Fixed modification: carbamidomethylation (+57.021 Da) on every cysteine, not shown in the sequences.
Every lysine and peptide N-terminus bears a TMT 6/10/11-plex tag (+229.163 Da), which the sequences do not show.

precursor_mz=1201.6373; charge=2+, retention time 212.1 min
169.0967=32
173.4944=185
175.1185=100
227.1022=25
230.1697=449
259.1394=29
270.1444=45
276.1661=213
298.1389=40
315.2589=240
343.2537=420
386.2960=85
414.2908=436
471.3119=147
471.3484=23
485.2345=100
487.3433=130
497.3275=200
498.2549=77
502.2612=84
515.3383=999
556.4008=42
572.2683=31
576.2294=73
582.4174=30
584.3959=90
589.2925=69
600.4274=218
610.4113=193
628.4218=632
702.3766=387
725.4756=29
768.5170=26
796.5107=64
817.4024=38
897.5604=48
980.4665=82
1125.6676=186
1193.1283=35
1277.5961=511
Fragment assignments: 515.3383 [b3], 628.4218 [b4], 1277.5961 [y11], 230.1697 [tag ion], 414.2908 [b2], 343.2537 [b1], 702.3766 [y6], 315.2589 [a1], 600.4274 [a4], 276.1661 [y2], 497.3275 [b3-H2O], 610.4113 [b4-H2O], 1125.6676 [b9], 487.3433 [a3], 485.2345 [y4-NH3], 175.1185 [y1], 386.2960 [a2], 502.2612 [y4], 980.4665 [y8], 498.2549 [internal-PATLD], 576.2294 [internal-PAEYD], 589.2925 [y5], 796.5107 [b6], 897.5604 [b7], 270.1444 [internal-PAT], 298.1389 [internal-PAE], 817.4024 [y7], 1193.1283 [parent-NH3 2+], 169.0967 [internal-PA], 572.2683 [y5-NH3], 725.4756 [b5], 259.1394 [y2-NH3], 768.5170 [a6], 227.1022 [internal-PE]
Rank 1: LATLPATLDPAEYDISPETR [very strong]
PTMs: only the fixed ones; Calculated monoisotopic mass: 2401.2580 Da; Precursor error: +0.9 ppm; Explained intensity: 92%; Cleavages seen: 15 of 19; Protein match: NADH dehydrogenase [ubiquinone] 1 beta subcomplex subunit 4 (NDUFB4, A0A8D1I4J9); Protein positions: 11-30; Species: Sus scrofa; Neutral mass: 2401.260 Da

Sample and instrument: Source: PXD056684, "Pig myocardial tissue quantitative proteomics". Species: Sus scrofa domesticus. Sample conditions: strain: Large White; material: myocardial tissue. The sample was digested using trypsin. Note that the data were acquired on Orbitrap Fusion with HCD fragmentation.